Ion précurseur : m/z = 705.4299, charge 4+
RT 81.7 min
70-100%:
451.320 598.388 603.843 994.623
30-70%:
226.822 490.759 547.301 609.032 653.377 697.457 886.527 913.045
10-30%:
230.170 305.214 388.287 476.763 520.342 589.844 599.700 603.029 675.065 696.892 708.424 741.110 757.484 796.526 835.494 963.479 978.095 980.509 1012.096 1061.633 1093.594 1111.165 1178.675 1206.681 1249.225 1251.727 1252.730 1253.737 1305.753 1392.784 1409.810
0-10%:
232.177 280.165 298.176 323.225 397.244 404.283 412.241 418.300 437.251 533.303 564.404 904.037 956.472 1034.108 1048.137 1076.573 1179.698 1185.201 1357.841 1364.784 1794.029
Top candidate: (tmtpro)-RENFELLVSK(tmtpro)PTVVFK(tmtpro) - firm
Modified residues: a TMTpro tag on the N-terminus, a TMTpro tag on K10 and a TMTpro tag on K16; Elemental formula: C113[13C]21H219N25[15N]6O33; Monoisotopic mass: 2817.6938 Da; Mass error: -1.2 ppm; Share of listed intensity explained: 69%; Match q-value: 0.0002; Species: Bdellovibrio bacteriovorus; Precursor neutral mass: 2817.690 Da
Interpreted peaks:
| m/z | ion |
|---|---|
| 280.165 | PTV-18 internal |
| 298.176 | PTV internal |
| 305.214 | whole tag |
| 397.244 | PTVV internal |
| 451.320 | y1 |
| 490.759 | b5(2+) |
| 520.342 | SK(tmtpro) internal |
| 547.301 | b6(2+) |
| 598.388 | y2 |
| 603.843 | b7(2+) |
| 609.032 | b10(3+) |
| 653.377 | b8(2+) |
| 675.065 | b12(3+) |
| 696.892 | b9(2+) |
| 697.457 | y3 |
| 741.110 | b14(3+) |
| 757.484 | y8(2+) |
| 796.526 | y4 |
| 904.037 | b10-18(2+) |
| 913.045 | b10(2+) |
| 963.479 | b5-17 |
| 980.509 | b5 |
| 994.623 | y6 |
| 1012.096 | b12(2+) |
| 1061.633 | b13(2+) |
| 1076.573 | b6-17 |
| 1093.594 | b6 |
| 1111.165 | b14(2+) |
| 1179.698 | y15(2+) |
| 1206.681 | b7 |
| 1305.753 | b8 |
| 1364.784 | a9 |
| 1392.784 | b9 |

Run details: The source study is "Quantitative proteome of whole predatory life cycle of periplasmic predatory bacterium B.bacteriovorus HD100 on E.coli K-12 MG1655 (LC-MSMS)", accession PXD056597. The sample was prepared from Bdellovibrio bacteriovorus HD100. Recorded for this sample: strain: HD100 and K-12 MG1655; material: cell pellet; genotype: wild type; medium: Ca/HEPES buffer. Proteins were proteolysed with trypsin. Acquisition was done on Orbitrap Fusion Lumos.